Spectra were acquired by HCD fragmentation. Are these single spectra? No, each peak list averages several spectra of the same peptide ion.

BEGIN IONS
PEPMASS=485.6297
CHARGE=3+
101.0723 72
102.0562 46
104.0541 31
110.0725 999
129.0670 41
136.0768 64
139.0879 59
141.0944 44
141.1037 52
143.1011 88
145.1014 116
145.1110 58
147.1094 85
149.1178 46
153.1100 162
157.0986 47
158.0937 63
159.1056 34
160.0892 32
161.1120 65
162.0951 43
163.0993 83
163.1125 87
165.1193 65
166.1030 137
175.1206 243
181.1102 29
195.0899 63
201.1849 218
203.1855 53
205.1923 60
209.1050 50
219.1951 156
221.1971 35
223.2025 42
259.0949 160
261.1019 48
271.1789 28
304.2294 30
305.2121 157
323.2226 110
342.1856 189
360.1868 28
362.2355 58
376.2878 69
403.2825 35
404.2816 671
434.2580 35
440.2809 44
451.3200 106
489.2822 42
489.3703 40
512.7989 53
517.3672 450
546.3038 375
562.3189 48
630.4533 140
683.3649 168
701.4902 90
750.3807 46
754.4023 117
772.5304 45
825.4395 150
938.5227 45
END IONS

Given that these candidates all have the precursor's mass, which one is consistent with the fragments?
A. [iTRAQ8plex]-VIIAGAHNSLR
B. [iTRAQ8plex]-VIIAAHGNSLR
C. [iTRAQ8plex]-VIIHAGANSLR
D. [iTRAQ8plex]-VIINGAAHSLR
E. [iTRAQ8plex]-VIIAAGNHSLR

(B)

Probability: 99%
Ions assigned: 110.0725: imm. H | 404.2816: b1 | 517.3672: b2 | 546.3038: y5 | 175.1206: y1 | 342.1856: y6²⁺ | 683.3649: y6 | 305.2121: whole tag | 825.4395: y8 | 630.4533: b3 | 754.4023: y7 | 701.4902: b4 | 376.2878: a1 | 158.0937: y1-NH3 | 195.0899: internal-HG | 209.1050: internal-AH | 772.5304: b5 | 938.5227: y9 | 489.2822: y4 | 489.3703: a2 | 181.1102: internal-AH-CO | 271.1789: y2-NH3